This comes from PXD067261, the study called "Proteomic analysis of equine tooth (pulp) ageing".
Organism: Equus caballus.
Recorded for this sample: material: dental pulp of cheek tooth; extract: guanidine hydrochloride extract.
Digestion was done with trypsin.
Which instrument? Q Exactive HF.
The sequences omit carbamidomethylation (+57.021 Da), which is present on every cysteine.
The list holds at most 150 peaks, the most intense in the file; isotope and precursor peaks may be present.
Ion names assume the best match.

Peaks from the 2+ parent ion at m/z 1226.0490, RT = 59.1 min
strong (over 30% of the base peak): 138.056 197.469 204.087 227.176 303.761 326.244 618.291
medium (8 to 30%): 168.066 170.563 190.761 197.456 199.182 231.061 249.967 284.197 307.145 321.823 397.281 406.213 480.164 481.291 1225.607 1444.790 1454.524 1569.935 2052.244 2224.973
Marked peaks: 307.145 [y(2)+ +CK]; 406.213 [y(3)+ +V]; 618.291 [y(5)+ +PD]; 1454.524 [y(12)+]; 227.176 [b(2)+ +II]; 326.244 [b(3)+ +V]; 397.281 [b(4)+ +A]; 199.182 [a(2)+]; 231.061 [int DD]; 284.197 [int IVA]
Possible identities:
1) IIVAIDDSAVDMDECGEPDVCK - 0.90
Modifications: only the fixed ones; Monoisotopic mass: 2450.0651 Da; Share of listed intensity explained: 46%; Cleavages seen: 7 of 21; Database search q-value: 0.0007